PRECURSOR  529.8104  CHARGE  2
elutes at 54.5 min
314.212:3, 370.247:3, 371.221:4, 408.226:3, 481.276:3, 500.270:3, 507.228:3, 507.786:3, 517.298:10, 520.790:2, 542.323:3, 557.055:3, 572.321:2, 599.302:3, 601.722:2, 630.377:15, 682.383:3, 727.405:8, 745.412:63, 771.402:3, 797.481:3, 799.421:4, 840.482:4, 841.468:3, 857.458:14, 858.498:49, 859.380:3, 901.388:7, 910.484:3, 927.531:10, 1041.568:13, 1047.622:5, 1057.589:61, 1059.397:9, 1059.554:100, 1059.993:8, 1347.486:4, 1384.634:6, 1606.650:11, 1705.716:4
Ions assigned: 314.212 (b3), 370.247 (y3-H2O), 371.221 (y3-NH3), 500.270 (y4-NH3), 517.298 (y4), 542.323 (b5), 630.377 (y5), 727.405 (y6-H2O), 745.412 (y6), 799.421 (b7), 840.482 (y7-H2O), 841.468 (y7-NH3), 858.498 (y7), 910.484 (b8-NH3), 927.531 (b8)
Call: SLLDLEQKL [very strong]
Modified residues: none; Molecular formula: C47H83N11O16; Calculated monoisotopic mass: 1057.6019 Da; Precursor mass error: +4.1 ppm; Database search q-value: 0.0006; Organism: Homo sapiens

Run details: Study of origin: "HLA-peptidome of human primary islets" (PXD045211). Sample organism: Homo sapiens. Conditions of this sample: material: pancreatic islets; clinical group: non-diabetic donor; treatment: none (untreated); extract: HLA class I-bound peptides (W6/32 immunoprecipitation). Protease digestion: not performed. MS/MS acquired on timsTOF SCP.